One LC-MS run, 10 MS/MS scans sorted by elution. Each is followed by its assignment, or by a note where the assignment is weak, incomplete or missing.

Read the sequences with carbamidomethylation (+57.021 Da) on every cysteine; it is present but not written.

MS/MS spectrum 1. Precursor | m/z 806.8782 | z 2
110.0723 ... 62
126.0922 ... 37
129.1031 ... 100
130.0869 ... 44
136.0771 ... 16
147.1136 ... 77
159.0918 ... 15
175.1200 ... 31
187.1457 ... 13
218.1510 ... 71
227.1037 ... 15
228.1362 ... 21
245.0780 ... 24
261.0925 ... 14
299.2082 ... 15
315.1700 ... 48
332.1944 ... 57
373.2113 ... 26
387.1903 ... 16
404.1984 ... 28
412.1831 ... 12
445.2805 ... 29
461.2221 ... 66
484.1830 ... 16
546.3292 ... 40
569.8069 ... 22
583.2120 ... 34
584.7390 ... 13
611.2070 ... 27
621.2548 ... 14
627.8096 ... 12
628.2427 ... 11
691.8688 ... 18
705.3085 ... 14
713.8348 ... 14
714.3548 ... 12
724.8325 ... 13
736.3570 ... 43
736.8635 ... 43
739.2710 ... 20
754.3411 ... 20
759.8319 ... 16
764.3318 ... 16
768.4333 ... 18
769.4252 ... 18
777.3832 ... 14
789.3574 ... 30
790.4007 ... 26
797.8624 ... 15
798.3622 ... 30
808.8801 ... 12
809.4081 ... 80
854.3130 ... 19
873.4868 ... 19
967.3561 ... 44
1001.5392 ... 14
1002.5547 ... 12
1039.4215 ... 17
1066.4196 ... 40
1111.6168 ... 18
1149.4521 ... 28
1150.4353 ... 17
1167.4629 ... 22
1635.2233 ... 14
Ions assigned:
ion	m/z
H immonium	110.0723
y1-H2O	129.1031
y1-NH3	130.0869
y1	147.1136
y2	218.1510
internal LN	228.1362
b2	245.0780
y3-NH3	315.1700
y3	332.1944
y4	445.2805
b8++	484.1830
y5	546.3292
y10++	569.8069
a5	583.2120
b5	611.2070
b6	739.2710
precursor-NH3++	797.8624
precursor-NH3++ isotope	798.3622
y8	873.4868
b8	967.3561
y9	1001.5392
b9	1066.4196
b10-H2O	1149.4521
b10-NH3	1150.4353
b10	1167.4629
First choice: DENDHQNNVTLNAK picked at isotope +1
Probability: 0.99
Formula: C64H102N22O27
Theoretical neutral mass: 1610.7285 Da

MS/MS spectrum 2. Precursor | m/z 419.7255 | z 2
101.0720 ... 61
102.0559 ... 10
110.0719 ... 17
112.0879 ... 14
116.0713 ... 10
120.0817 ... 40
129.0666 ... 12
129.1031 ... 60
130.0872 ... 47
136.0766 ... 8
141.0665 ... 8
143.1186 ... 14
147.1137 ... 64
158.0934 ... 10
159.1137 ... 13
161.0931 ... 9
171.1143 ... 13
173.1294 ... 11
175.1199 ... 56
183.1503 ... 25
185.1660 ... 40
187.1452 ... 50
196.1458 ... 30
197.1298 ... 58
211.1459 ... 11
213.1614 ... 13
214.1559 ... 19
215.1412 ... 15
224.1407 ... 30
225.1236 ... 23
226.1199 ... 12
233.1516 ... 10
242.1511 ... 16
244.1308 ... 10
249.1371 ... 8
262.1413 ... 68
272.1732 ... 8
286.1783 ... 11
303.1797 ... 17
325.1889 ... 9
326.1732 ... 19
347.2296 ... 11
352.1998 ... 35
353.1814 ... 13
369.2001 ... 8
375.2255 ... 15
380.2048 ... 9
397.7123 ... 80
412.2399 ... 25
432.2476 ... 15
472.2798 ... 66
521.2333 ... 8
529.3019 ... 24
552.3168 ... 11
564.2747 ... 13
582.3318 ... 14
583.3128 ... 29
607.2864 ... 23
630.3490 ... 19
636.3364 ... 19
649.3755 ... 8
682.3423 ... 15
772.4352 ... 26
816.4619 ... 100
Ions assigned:
ion	m/z
R-NH3 immonium	112.0879
y1-NH3	158.0934
y1	175.1199
a2	187.1452
b2-H2O	197.1298
b2	215.1412
b3	286.1783
y3	303.1797
y7++	369.2001
y6-NH3	607.2864
First choice: TLAVEGAR plus a sodium ion in place of a proton (+21.982 Da), site not determined
Probability: 0.90

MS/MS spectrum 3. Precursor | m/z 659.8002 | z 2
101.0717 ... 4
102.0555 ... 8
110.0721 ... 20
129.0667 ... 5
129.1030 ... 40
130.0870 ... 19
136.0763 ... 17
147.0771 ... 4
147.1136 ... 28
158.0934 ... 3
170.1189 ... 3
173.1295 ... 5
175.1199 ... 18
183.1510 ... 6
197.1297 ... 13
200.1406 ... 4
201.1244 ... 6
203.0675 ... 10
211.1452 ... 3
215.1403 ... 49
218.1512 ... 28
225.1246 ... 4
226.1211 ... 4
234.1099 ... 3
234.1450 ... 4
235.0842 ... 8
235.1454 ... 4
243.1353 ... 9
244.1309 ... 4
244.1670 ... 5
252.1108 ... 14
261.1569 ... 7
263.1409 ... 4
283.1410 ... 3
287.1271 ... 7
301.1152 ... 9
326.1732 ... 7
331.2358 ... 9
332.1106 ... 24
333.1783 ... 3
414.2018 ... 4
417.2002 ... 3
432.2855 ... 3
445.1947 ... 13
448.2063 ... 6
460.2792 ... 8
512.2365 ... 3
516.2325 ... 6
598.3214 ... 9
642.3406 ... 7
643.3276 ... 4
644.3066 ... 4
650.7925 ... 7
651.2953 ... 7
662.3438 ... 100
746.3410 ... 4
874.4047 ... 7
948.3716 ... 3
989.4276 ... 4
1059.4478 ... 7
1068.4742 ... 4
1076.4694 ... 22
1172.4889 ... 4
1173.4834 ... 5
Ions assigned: -
First choice: unassigned

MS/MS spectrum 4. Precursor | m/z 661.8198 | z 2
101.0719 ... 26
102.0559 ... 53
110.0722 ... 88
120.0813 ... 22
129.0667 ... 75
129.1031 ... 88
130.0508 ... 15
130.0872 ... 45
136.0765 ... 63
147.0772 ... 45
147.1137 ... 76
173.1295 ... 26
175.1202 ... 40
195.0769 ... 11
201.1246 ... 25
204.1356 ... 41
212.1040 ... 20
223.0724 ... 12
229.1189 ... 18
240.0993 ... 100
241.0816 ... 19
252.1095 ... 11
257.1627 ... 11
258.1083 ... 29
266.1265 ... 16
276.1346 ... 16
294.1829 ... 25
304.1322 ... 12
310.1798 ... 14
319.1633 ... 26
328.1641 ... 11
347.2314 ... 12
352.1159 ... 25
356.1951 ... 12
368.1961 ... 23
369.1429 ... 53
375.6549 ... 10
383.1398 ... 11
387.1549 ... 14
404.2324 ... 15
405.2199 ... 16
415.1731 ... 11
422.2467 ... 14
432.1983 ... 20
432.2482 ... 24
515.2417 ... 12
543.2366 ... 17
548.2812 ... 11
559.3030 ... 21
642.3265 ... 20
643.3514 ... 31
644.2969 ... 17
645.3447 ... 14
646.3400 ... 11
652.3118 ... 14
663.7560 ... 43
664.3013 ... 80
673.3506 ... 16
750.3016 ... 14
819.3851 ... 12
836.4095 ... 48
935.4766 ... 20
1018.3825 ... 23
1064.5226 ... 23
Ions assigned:
ion	m/z
Q immonium	101.0719
a1	102.0559
H immonium	110.0722
F immonium	120.0813
y1-H2O	129.1031
y1-NH3	130.0872
Y immonium	136.0765
y1	147.1137
internal EV-CO	201.1246
internal EV	229.1189
b2-H2O	240.0993
b2-NH3	241.0816
internal NH	252.1095
b2	258.1083
internal HQ	266.1265
internal QF	276.1346
y2	294.1829
b3-H2O	369.1429
b3	387.1549
y3-H2O	404.2324
y3-NH3	405.2199
internal YNH	415.1731
y3	422.2467
internal YNHQ	543.2366
y4	559.3030
precursor-H2O++	652.3118
y5	673.3506
y6-NH3	819.3851
y6	836.4095
y7	935.4766
y8	1064.5226
First choice: EQEVYNHQFK picked at isotope +1
Probability: 0.99
Formula: C59H84N16O19
Theoretical neutral mass: 1320.6099 Da

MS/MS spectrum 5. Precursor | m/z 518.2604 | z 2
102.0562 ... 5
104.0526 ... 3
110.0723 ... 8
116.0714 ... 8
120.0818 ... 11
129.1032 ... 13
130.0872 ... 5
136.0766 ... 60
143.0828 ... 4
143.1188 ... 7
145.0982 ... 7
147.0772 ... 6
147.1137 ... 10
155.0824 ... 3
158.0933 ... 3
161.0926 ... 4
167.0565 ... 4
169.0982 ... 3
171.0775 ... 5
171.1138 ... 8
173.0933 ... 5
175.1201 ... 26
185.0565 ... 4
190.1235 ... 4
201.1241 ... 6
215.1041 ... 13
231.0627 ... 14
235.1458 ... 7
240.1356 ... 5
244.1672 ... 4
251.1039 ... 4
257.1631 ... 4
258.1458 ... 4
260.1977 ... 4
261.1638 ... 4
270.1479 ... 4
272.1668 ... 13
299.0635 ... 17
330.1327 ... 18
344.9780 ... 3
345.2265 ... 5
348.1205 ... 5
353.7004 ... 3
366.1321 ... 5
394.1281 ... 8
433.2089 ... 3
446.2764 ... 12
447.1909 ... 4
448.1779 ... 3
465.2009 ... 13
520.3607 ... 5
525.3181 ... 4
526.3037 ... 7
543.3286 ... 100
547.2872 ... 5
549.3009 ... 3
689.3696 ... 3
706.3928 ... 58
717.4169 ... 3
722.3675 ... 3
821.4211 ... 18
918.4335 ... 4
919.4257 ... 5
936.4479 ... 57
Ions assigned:
ion	m/z
Y immonium	136.0766
internal AV-CO	143.1188
internal TA-CO	145.0982
internal TA-H2O	155.0824
y1-NH3	158.0933
internal AV	171.1138
internal TA	173.0933
y1	175.1201
b2	215.1041
internal N(deam)D	231.0627
y2-NH3	257.1631
internal PTA	270.1479
y5++	272.1668
b3	330.1327
y3	345.2265
y6++	353.7004
internal N(deam)DY	394.1281
internal YPTA	433.2089
y4	446.2764
y5-H2O	525.3181
y5-NH3	526.3037
y5	543.3286
y6-NH3	689.3696
y6	706.3928
y7	821.4211
y8-H2O	918.4335
y8-NH3	919.4257
y8	936.4479
First choice: VN(deam)DYPTAVR
Probability: 0.99
Formula: C45H70N12O16
Theoretical neutral mass: 1034.5033 Da

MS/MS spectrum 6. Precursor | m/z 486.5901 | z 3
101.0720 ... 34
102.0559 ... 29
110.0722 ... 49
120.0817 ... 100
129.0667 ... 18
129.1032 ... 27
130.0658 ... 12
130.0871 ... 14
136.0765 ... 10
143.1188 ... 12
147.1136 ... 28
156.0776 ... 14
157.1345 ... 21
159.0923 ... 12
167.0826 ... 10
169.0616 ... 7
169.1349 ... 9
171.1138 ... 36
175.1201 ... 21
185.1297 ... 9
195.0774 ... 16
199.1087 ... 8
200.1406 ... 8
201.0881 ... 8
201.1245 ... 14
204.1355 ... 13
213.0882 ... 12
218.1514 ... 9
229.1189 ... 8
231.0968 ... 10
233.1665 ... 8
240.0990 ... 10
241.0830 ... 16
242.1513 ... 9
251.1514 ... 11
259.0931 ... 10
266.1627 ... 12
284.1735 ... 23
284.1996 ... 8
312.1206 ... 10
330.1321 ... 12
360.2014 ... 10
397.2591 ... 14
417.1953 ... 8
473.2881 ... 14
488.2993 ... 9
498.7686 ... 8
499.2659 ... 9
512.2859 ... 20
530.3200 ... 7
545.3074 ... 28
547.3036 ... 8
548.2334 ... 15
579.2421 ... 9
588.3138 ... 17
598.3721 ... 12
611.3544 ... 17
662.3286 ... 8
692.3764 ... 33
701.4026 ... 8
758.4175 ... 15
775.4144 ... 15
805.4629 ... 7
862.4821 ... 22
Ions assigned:
ion	m/z
Q immonium	101.0720
a1	102.0559
H immonium	110.0722
F immonium	120.0817
y1-H2O	129.1032
y1-NH3	130.0871
y1	147.1136
a2	231.0968
b2-H2O	241.0830
b2	259.0931
y2-H2O	266.1627
y2	284.1735
b3-H2O	312.1206
b3	330.1321
y3	397.2591
y8-H2O++	498.7686
y8-NH3++	499.2659
y4	512.2859
y5	611.3544
y6	758.4175
First choice: EEALQQFVDLHK picked at isotope +1
Probability: 0.99
Formula: C65H101N17O21
Theoretical neutral mass: 1455.7358 Da

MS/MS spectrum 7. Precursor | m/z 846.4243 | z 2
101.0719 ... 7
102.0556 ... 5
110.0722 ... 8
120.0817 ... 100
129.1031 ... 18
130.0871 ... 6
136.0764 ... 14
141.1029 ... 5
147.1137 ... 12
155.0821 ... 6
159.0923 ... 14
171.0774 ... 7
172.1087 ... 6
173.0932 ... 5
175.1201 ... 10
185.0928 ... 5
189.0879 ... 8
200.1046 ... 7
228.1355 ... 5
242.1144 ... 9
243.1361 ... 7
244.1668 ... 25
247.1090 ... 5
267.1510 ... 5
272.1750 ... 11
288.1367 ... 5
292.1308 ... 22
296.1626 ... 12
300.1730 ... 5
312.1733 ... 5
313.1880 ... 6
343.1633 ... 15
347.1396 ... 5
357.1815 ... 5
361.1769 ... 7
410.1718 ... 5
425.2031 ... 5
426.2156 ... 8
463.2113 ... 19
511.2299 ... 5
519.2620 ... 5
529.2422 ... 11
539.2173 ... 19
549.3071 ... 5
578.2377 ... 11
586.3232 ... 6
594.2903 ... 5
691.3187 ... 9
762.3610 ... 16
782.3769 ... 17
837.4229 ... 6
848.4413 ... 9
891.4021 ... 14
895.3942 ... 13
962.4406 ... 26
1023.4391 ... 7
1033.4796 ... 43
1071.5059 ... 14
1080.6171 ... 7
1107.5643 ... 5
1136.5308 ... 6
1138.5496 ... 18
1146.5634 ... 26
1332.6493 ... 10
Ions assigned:
ion	m/z
a1	101.0719
E immonium	102.0556
F immonium	120.0817
y1-H2O	129.1031
y1-NH3	130.0871
y1	147.1137
a2	172.1087
b2	200.1046
b3-NH3	296.1626
b3	313.1880
internal LND	343.1633
b4-NH3	425.2031
y5	594.2903
y8-H2O	891.4021
y9	1023.4391
y10	1136.5308
First choice: QALELLNDAEFNGEK picked at isotope +1
Probability: 0.85
Formula: C73H115N19O27
Theoretical neutral mass: 1689.8210 Da

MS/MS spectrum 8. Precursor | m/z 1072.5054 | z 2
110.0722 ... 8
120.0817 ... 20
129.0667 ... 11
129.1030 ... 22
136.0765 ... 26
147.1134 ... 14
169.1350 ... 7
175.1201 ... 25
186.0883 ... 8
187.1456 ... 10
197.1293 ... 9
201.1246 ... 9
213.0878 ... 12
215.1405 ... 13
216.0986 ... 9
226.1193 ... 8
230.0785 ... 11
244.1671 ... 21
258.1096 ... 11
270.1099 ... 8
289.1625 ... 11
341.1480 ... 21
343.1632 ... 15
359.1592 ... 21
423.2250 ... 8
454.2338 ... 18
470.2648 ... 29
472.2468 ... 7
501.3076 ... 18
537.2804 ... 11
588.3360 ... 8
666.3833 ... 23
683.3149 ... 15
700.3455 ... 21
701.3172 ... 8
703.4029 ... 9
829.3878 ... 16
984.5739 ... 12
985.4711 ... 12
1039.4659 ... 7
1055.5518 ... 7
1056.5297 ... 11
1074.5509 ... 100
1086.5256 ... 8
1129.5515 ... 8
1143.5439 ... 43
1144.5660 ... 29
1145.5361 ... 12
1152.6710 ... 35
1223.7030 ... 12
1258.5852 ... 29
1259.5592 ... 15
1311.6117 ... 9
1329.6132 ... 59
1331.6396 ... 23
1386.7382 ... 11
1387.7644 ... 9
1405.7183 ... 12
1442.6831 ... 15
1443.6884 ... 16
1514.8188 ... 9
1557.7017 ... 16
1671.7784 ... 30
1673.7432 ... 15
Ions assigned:
ion	m/z
F immonium	120.0817
b2	129.0667
Y immonium	136.0765
y1	175.1201
internal TI-CO	187.1456
internal TI-H2O	197.1293
internal TI	215.1405
internal GTG	216.0986
internal ND	230.0785
b3	258.1096
y2	289.1625
b4-H2O	341.1480
internal IND	343.1632
b4	359.1592
b5-H2O	454.2338
b5	472.2468
y4	537.2804
y5-NH3	683.3149
y5	700.3455
b7	701.3172
y6	829.3878
y8	985.4711
b11-H2O	1039.4659
y9	1086.5256
y10	1143.5439
y11	1258.5852
y12-H2O	1311.6117
y12	1329.6132
y13	1442.6831
b15	1443.6884
y14	1557.7017
y15	1671.7784
First choice: AGETINDIADGTGVEYTFNR picked at isotope +1
Probability: 0.99
Formula: C91H139N25O35
Theoretical neutral mass: 2141.9865 Da

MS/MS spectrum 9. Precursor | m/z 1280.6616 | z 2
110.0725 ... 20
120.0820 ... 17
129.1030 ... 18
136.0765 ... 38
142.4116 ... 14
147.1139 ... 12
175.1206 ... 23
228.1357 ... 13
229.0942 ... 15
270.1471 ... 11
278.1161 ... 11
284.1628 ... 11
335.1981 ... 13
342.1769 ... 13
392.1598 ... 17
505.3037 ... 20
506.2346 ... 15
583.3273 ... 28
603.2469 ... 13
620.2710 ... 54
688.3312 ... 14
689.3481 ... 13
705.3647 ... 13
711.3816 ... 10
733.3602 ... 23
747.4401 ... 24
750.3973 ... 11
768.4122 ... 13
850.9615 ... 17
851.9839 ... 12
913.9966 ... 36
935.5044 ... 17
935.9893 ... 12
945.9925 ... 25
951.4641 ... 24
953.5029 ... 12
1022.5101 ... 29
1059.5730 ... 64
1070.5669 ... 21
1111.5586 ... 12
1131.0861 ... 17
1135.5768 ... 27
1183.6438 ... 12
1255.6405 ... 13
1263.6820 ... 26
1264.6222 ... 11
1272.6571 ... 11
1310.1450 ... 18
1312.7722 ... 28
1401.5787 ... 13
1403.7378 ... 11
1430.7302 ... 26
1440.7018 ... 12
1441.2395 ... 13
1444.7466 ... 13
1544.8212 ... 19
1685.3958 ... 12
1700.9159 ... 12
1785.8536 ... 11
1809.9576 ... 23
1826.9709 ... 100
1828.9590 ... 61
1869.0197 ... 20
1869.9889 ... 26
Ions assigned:
ion	m/z
H immonium	110.0725
F immonium	120.0820
y1-H2O	129.1030
Y immonium	136.0765
y1	147.1139
internal PSV	284.1628
y3	335.1981
internal YNN	392.1598
y5	505.3037
b4	506.2346
b5-NH3	603.2469
b5	620.2710
a6	705.3647
b6	733.3602
y18++	913.9966
y11	1059.5730
y14	1430.7302
y18-NH3	1809.9576
y18	1826.9709
First choice: LDYNNIPSVIFSHPEAGSIGLSTK picked at isotope +1
Probability: 0.90
Formula: C115H179N29O37
Theoretical neutral mass: 2558.3017 Da

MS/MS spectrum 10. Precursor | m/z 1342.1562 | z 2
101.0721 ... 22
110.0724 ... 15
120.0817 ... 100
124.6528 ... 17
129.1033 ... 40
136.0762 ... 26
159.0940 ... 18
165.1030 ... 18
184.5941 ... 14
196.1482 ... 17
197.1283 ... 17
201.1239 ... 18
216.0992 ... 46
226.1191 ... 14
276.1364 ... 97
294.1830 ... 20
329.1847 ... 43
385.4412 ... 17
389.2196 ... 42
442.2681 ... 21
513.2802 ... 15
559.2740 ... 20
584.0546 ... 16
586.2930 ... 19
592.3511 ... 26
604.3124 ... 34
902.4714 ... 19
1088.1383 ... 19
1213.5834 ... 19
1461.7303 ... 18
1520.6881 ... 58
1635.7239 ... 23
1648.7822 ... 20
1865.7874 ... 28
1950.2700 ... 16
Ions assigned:
ion	m/z
Q immonium	101.0721
F immonium	120.0817
y1-H2O	129.1033
Y immonium	136.0762
internal LS	201.1239
internal SQ	216.0992
b2	276.1364
y2	294.1830
internal QLS	329.1847
b3	389.2196
internal LSQI	442.2681
b5-H2O	586.2930
y5	592.3511
b5	604.3124
y7	902.4714
y12	1520.6881
y13	1635.7239
y15	1865.7874
First choice: FQLSQIVTEDPYNEDFYAQVFK picked at isotope +2
Probability: 0.90
Formula: C125H177N27O39
Theoretical neutral mass: 2680.2697 Da

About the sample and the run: The analysed material came from Candida albicans. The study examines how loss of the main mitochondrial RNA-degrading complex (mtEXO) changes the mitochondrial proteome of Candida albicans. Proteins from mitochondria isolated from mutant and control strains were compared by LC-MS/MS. Recorded for this sample: material: isolated mitochondria; extract: FASP trypsin digest. The proteins underwent trypsin digestion. Instrument: LTQ Orbitrap Elite; fragmentation: HCD.